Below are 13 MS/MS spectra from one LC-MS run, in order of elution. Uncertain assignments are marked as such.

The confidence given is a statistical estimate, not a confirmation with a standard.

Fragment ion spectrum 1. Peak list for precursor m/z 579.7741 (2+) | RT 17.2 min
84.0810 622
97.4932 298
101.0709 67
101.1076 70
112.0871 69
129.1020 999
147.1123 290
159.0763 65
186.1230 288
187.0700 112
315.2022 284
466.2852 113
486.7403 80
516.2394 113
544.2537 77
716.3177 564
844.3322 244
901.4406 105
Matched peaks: 147.1123 y1; 315.2022 y3; 716.3177 y7; 901.4406 y9; 486.7403 y10^2; 544.2537 y11^2; 187.0700 b2; 844.3322 b9; 129.1020 y1-H2O; 159.0763 a2; 186.1230 int GK; 84.0810 immonium K-NH3; 101.1076 immonium K
Shortlist:
1. ADAGKDGNN(+0.98)PAK [low, 50%]
2. ADAGKDGN(+0.98)NPAK [low, 45%]
Same sequence; the site is what is uncertain.
Taxon: Macaca mulatta

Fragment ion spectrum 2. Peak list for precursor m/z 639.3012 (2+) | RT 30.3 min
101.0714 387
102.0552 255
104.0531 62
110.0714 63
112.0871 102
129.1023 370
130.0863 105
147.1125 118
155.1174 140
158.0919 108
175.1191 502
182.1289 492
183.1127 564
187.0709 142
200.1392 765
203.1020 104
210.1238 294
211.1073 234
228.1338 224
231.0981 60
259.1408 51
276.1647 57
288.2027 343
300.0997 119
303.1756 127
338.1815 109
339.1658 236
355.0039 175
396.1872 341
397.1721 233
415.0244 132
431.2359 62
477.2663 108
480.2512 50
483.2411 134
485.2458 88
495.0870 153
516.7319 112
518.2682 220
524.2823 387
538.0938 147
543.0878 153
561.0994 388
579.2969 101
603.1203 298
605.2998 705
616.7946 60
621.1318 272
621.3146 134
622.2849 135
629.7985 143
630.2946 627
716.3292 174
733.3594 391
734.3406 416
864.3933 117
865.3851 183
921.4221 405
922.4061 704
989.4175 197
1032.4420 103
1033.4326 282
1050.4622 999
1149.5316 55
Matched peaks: 175.1191 y1; 303.1756 y2; 431.2359 y3; 518.2682 y4; 605.2998 y5; 734.3406 y6; 865.3851 y7; 922.4061 y8; 1050.4622 y9; 1149.5316 y10; 228.1338 b2; 158.0919 y1-NH3; 716.3292 y6-H2O; 1033.4326 y9-NH3; 516.7319 y9-H2O^2; 210.1238 b2-H2O; 211.1073 b2-NH3; 338.1815 b3-H2O; 339.1658 b3-NH3; 396.1872 b4-NH3; 101.0714 a1; 200.1392 a2; 630.2946 parent-H2O^2; 104.0531 immonium M; 112.0871 immonium R-NH3
Shortlist:
1. QVQGMQ(+0.98)SSQQR [medium, 75%]
2. QVQ(+0.98)GMQSSQQR [very low, 15%]
Same sequence; the site is what is uncertain.

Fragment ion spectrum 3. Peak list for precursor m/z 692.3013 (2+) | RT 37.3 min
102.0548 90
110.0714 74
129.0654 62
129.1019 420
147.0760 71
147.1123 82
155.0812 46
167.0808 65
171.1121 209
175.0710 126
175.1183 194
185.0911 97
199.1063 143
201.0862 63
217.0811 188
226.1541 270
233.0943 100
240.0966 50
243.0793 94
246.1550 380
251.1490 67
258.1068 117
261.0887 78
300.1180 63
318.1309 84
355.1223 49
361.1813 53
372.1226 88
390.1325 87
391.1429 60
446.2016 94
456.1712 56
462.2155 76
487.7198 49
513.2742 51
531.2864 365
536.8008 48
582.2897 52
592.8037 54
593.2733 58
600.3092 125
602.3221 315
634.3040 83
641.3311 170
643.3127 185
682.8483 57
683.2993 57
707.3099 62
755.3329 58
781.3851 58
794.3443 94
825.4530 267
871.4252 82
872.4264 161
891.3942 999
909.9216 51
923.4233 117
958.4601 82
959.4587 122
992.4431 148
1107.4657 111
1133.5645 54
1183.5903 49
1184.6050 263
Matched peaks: 175.1183 y1; 246.1550 y2; 361.1813 y3; 593.2733 y5; 707.3099 y6; 794.3443 y7; 891.3942 y8; 446.2016 y8^2; 992.4431 y9; 1107.4657 y10; 175.0710 b2; 391.1429 b4; 487.7198 y9-H2O^2; 258.1068 b3-H2O; 147.0760 a2; 300.1180 int TDT-H2O; 318.1309 int TDT
Shortlist:
1. SSTDTPSNTMDAR as its M+1 isotope [high, 99%]
Mods: none
Cleavages seen: 10 of 12
Order not shown by the fragments: T9-M10

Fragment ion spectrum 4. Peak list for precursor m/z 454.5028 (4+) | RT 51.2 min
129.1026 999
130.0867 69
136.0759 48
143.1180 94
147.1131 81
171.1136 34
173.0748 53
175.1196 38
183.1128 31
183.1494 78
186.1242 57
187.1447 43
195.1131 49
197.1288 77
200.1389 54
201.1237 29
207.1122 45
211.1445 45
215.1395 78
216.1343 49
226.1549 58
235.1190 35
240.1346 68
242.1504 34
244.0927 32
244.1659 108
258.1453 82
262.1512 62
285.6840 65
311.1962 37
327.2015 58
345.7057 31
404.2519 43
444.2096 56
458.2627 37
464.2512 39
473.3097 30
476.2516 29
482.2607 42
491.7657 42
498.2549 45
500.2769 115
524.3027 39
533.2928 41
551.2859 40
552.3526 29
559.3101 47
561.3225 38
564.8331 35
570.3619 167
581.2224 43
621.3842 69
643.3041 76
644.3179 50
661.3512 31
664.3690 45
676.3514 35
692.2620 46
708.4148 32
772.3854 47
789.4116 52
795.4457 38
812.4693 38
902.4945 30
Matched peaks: 147.1131 y1; 404.2519 y3; 533.2928 y4; 661.3512 y5; 789.4116 y6; 902.4945 y7; 500.2769 b4; 129.1026 y1-H2O; 130.0867 y1-NH3; 258.1453 y2-H2O; 644.3179 y5-NH3; 772.3854 y6-NH3; 491.7657 y8-NH3^2; 482.2607 b4-H2O; 215.1395 a2
Shortlist:
1. EIKEEGKPLQQEKEK as its M+2 isotope [high, 99%]
Mods: none
Cleavages seen: 7 of 14
Order not shown by the fragments: E1-E4, E5-P8, K13-E14

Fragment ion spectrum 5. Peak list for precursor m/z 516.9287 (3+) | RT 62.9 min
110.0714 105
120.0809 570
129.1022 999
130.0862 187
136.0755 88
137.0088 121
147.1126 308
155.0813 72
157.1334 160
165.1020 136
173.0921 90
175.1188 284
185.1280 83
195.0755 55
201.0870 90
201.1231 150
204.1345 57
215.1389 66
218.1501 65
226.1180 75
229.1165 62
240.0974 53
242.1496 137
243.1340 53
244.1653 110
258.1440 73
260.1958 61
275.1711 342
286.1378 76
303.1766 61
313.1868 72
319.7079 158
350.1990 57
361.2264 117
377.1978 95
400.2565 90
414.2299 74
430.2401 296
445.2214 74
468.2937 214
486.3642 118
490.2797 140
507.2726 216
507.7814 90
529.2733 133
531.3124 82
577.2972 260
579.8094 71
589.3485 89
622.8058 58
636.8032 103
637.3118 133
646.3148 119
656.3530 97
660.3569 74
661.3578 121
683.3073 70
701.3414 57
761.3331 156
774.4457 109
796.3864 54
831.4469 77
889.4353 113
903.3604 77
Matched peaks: 175.1188 y1; 430.2401 y4; 646.3148 y6; 889.4353 y8; 445.2214 y8^2; 579.8094 y11^2; 286.1378 int DLG; 120.0809 immonium F
Shortlist:
1. FQDLGVKN(+0.98)SEPSAR [fairly high, 95%]
Mods: deamidation on N8
Cleavages seen: 5 of 13
Order not shown by the fragments: F1-D3, L4-V6, K7-N8, S9-E10, P11-A13

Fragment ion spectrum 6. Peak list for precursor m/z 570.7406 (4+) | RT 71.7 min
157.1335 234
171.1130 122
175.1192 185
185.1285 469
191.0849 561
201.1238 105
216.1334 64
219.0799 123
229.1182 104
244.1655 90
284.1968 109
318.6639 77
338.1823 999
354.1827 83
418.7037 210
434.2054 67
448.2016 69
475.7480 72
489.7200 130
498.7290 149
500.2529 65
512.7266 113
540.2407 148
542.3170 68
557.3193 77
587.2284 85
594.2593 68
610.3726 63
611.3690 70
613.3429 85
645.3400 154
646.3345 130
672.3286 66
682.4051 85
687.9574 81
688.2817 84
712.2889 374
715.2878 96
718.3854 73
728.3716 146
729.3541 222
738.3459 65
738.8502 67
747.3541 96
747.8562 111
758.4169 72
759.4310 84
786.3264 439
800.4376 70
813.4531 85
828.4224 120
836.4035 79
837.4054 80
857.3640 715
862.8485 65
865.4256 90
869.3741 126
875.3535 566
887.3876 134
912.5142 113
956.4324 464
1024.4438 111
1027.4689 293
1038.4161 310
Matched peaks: 175.1192 y1; 338.1823 y2; 540.2407 y4; 712.2889 y6; 875.3535 y7; 1038.4161 y8; 219.0799 b2; 857.3640 y15-NH3^2; 191.0849 a2
Shortlist:
1. SMESNGRPASSHYYGDSDYR as its M+1 isotope [medium, 75%]
2. SMESN(+0.98)GRPASSHYYGDSDYR [very low, 15%]
A deamidated peptide is hard to tell from a heavier isotope of the unmodified one.

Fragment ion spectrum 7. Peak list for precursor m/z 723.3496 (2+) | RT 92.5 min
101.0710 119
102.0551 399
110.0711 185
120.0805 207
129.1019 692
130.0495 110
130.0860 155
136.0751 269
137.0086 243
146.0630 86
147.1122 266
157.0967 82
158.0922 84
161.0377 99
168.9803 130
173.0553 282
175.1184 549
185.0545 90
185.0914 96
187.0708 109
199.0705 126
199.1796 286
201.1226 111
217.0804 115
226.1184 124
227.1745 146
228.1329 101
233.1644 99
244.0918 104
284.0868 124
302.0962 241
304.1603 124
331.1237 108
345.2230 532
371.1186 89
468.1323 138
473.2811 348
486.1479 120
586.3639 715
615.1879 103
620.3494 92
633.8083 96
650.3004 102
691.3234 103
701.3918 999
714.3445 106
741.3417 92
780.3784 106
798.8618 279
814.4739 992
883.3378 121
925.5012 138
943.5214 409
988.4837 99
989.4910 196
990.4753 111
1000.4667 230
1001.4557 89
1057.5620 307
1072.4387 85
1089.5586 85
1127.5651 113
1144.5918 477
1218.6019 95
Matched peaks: 175.1184 y1; 345.2230 y3; 473.2811 y4; 586.3639 y5; 701.3918 y6; 814.4739 y7; 943.5214 y8; 1057.5620 y9; 1144.5918 y10; 173.0553 b2; 302.0962 b3; 158.0922 y1-NH3; 925.5012 y8-H2O; 1127.5651 y10-NH3; 284.0868 b3-H2O; 371.1186 b4-H2O; 486.1479 b5-NH3; 615.1879 b6-NH3; 714.3445 parent-H2O^2; 187.0708 int GE; 199.0705 int ES-H2O; 217.0804 int ES; 244.0918 int NE; 331.1237 int ESN; 101.0710 immonium Q; 102.0551 immonium E
Shortlist:
1. N(+0.98)GESNELDLQGIR [high, 98%]
Mods: deamidation on N1
Cleavages seen: 10 of 12
Order not shown by the fragments: N1-G2, G11-I12

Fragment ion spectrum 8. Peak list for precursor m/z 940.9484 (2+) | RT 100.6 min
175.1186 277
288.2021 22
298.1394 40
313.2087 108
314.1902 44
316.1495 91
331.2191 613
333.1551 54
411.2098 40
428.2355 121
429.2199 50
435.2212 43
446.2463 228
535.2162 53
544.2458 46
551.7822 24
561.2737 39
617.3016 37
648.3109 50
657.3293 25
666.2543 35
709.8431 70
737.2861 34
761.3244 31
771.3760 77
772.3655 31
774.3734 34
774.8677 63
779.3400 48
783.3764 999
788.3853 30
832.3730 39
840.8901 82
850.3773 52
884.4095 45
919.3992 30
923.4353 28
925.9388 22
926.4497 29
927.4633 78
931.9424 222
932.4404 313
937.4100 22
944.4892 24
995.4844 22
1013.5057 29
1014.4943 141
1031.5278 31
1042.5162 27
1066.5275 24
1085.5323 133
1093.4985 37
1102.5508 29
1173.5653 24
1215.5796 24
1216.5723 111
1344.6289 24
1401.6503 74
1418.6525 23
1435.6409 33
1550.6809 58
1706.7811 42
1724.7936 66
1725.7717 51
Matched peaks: 175.1186 y1; 331.2191 y2; 446.2463 y3; 561.2737 y4; 944.4892 y8; 1031.5278 y9; 1102.5508 y10; 551.7822 y10^2; 617.3016 y11^2; 709.8431 y13^2; 783.3764 y14^2; 840.8901 y15^2; 884.4095 y16^2; 316.1495 b3; 779.3400 b7; 850.3773 b8; 937.4100 b9; 1093.4985 b11; 1435.6409 b14; 1550.6809 b15; 1706.7811 b16; 313.2087 y2-H2O; 314.1902 y2-NH3; 428.2355 y3-H2O; 429.2199 y3-NH3; 544.2458 y4-NH3; 657.3293 y5-NH3; 771.3760 y6-NH3; 927.4633 y8-NH3; 1013.5057 y9-H2O; 1014.4943 y9-NH3; 1085.5323 y10-NH3; 1215.5796 y11-H2O; 1216.5723 y11-NH3; 1344.6289 y12-NH3; 1401.6503 y13-NH3; 774.3734 y14-H2O^2; 774.8677 y14-NH3^2; 298.1394 b3-H2O; 761.3244 b7-H2O; 832.3730 b8-H2O; 919.3992 b9-H2O; 931.9424 parent-H2O^2; 932.4404 parent-NH3^2; 333.1551 int FGQ
Shortlist:
1. ISDFGQMASGVNIDDRR [medium, 75%]

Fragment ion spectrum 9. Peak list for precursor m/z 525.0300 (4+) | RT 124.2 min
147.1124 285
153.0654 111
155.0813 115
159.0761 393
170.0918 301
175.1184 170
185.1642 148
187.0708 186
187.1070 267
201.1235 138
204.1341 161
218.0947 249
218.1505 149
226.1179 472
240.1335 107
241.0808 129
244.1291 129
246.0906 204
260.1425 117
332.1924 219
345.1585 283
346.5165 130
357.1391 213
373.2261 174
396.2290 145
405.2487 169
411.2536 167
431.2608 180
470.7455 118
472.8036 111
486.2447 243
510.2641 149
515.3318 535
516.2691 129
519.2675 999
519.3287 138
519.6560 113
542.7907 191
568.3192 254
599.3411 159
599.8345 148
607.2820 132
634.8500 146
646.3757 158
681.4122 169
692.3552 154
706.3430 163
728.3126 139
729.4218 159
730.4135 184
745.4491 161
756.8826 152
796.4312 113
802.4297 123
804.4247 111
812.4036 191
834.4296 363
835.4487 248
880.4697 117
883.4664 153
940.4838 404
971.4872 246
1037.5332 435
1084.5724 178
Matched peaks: 147.1124 y1; 218.1505 y2; 332.1924 y3; 431.2608 y4; 568.3192 y5; 796.4312 y7; 883.4664 y8; 940.4838 y9; 470.7455 y9^2; 1037.5332 y10; 519.2675 y10^2; 346.5165 y10^3; 260.1425 b2; 373.2261 b3; 802.4297 b7; 201.1235 y2-NH3; 510.2641 y10-H2O^2; 226.1179 int APG; 244.1291 int GVS; 357.1391 int PGSD; 607.2820 int PGSDLH
Shortlist:
1. MKLPQFGVSAPGSDLHVNAK as its M+1 isotope [high, 99%]
Mods: none
Cleavages seen: 12 of 19
Taxon: Macaca mulatta
Order not shown by the fragments: M1-K2, P4-G7, V8-A10, D14-L15

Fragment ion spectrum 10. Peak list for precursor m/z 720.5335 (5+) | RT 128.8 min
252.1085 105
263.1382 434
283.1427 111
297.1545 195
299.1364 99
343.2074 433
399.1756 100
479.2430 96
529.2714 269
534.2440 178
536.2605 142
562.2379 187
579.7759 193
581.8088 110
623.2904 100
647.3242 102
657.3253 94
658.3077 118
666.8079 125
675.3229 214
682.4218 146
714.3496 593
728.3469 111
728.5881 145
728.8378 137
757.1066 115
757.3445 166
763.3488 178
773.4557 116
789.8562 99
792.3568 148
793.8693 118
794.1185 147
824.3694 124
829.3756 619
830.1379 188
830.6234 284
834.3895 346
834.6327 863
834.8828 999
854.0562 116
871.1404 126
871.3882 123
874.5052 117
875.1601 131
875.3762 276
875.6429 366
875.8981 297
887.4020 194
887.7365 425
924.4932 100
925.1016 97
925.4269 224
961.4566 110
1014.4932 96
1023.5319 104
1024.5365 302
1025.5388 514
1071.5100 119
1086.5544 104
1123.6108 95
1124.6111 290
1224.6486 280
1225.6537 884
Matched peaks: 343.2074 y3; 529.2714 y5; 657.3253 y6; 714.3496 y7; 829.3756 y8; 479.2430 y9^2; 1014.4932 y10; 1071.5100 y11; 536.2605 y11^2; 579.7759 y12^2; 623.2904 y13^2; 666.8079 y14^2; 658.3077 y20^3; 887.4020 y26^3; 925.1016 y27^3; 263.1382 b2; 824.3694 b6; 399.1756 int FNH; 562.2379 int YFNH; 887.7365 y26^3 isotope
Shortlist:
1. VYYFNHITNASQWERPSGNSSSGGKN(+0.98)GQGEPAR as its M+2 isotope [fairly high, 90%]
Mods: deamidation on N26
Cleavages seen: 15 of 32
Order not shown by the fragments: V1-Y2, Y3-H6, T8-W13, E14-N19, G29-E30, P31-R33

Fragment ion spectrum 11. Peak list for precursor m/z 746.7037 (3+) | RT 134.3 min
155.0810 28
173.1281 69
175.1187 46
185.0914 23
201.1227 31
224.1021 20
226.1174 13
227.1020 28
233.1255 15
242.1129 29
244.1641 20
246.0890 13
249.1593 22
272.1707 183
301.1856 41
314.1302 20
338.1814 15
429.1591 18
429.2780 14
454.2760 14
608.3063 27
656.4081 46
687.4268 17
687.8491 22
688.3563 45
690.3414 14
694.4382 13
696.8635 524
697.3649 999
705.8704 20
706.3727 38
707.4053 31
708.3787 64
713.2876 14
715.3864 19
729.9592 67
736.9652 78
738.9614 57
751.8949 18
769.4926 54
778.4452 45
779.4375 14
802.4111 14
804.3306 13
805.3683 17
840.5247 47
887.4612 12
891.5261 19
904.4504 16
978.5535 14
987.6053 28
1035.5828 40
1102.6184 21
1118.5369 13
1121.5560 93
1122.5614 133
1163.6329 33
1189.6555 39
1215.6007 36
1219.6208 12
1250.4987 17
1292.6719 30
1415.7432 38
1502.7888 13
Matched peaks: 244.1641 y2; 301.1856 y3; 429.2780 y4; 656.4081 y6; 769.4926 y7; 840.5247 y8; 987.6053 y9; 1102.6184 y10; 1189.6555 y11; 1415.7432 y13; 708.3787 y13^2; 1502.7888 y14; 751.8949 y14^2; 802.4111 y15^2; 155.0810 b2; 242.1129 b3; 1250.4987 b12; 224.1021 b3-H2O; 804.3306 b8-H2O
Shortlist:
1. GPSFNMTSPESDFAINLKGPK as its M+1 isotope [high, 99%]
Mods: none
Cleavages seen: 14 of 20
Taxon: Macaca mulatta
Order not shown by the fragments: G1-P2, F4-M6, P9-E10, N16-L17, P20-K21

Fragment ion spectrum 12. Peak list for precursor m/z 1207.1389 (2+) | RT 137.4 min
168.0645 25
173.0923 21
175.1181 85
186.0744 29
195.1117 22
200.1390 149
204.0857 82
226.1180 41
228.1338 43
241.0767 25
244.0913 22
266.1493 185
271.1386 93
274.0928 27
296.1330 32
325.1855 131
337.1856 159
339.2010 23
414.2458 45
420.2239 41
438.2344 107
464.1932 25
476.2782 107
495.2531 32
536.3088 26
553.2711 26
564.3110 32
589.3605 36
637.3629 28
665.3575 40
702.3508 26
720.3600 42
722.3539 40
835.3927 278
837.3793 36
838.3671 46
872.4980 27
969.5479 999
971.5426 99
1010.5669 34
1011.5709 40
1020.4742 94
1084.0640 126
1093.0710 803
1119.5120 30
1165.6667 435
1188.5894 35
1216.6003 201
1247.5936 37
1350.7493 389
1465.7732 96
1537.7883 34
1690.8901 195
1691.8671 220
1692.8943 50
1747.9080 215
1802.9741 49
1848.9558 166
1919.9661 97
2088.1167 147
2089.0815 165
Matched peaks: 175.1181 y1; 476.2782 y4; 589.3605 y5; 872.4980 y7; 969.5479 y8; 1165.6667 y10; 1350.7493 y12; 1465.7732 y13; 1690.8901 y16; 1747.9080 y17; 1848.9558 y18; 1919.9661 y19; 1093.0710 y22^2; 228.1338 b2; 325.1855 b3; 564.3110 b6; 665.3575 b7; 1247.5936 b14; 1084.0640 y22-H2O^2; 200.1390 a2; 637.3629 a7; 173.0923 int AT; 195.1117 int PP; 226.1180 int QP; 244.0913 int GAD; 266.1493 int PPA; 337.1856 int PPAA; 438.2344 int PPAAT; 495.2531 int PPAATG
Shortlist:
1. NLPPAATGPGADGQPVPPWITVTR as its M+1 isotope [high, 99%]
Mods: none
Cleavages seen: 14 of 23
Taxon: Macaca mulatta
Order not shown by the fragments: N1-L2, P4-A5, P9-A11, G13-Q14, P15-V16, P18-W19, T21-T23

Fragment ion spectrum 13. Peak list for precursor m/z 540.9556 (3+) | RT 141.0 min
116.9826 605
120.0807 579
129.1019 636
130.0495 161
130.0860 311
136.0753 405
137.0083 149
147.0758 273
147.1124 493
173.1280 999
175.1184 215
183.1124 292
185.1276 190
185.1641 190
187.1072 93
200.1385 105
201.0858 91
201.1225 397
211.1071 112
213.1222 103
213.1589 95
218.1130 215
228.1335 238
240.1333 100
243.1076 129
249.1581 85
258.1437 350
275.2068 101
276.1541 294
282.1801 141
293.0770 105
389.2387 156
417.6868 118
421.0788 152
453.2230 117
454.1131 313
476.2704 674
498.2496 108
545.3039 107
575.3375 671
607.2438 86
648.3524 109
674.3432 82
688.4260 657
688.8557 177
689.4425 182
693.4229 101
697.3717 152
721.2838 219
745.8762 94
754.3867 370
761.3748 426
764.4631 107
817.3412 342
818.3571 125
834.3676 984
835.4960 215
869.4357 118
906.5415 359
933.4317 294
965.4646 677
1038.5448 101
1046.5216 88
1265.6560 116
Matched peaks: 147.1124 y1; 276.1541 y2; 389.2387 y3; 476.2704 y4; 575.3375 y5; 688.4260 y6; 1038.5448 y9; 1265.6560 y11; 754.3867 y13^2; 228.1335 b2; 834.3676 b7; 933.4317 b8; 1046.5216 b9; 129.1019 y1-H2O; 130.0860 y1-NH3; 258.1437 y2-H2O; 688.8557 y12-NH3^2; 745.8762 y13-NH3^2; 211.1071 b2-NH3; 817.3412 b7-NH3; 200.1385 a2; 173.1280 int SL-CO; 183.1124 int SL-H2O; 185.1641 int VL-CO; 187.1072 int VS; 201.1225 int SL; 213.1589 int VL; 243.1076 int NQ
Shortlist:
1. LNQNLNDVLVSLEK + a sodium ion in place of a proton (+21.982 Da) (site open) [fairly high, 90%]

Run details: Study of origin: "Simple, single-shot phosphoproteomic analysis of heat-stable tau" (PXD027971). The study covers Macaca mulatta and Rattus norvegicus. Recorded for this sample: material: dorsolateral prefrontal cortex; time: 25.3 years of age; age group: aged; extract: heat-stable fraction, total lysate (unenriched). Proteins were digested with trypsin. The spectra were recorded on Q Exactive.